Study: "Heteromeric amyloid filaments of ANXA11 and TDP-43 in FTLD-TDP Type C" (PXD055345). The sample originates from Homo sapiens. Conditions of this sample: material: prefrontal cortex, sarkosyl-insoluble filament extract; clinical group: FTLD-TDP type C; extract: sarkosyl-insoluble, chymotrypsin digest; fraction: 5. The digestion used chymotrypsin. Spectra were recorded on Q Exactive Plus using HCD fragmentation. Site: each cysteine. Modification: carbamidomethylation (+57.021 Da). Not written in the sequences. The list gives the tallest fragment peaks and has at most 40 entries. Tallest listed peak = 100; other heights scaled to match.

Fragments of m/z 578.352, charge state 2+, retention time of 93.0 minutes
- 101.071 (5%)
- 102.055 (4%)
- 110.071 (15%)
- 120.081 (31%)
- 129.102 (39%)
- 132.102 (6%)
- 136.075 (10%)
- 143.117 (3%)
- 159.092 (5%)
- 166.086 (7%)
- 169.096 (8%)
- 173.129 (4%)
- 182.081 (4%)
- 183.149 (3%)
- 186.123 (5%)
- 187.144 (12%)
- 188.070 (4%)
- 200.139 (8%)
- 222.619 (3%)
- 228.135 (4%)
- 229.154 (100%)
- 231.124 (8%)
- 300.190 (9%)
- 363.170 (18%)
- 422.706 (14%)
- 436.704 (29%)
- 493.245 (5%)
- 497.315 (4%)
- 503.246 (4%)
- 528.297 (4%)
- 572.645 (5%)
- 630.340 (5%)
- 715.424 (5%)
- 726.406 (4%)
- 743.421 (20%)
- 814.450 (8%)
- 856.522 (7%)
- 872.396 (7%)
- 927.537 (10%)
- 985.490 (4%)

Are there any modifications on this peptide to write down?
Negative.

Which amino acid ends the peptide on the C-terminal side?
L/I (leucine or isoleucine).

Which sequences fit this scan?
KSVTDVIIAPL
Posterior probability: 99%

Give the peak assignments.
y2 = 229.15; b7 = 743.42; b9 = 927.54; y3 = 300.19; b8 = 856.52; y1 = 132.10; b6 = 630.34; b7-17 = 726.41

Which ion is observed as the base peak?
Ion: y2. m/z: 229.154. Corresponds to the last 2 residues (PL), charge 1+.

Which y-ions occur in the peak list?
y1, y2 and y3.

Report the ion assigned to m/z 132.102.
Peak at m/z 132.102, assigned y1: the last residue (L), charge 1+.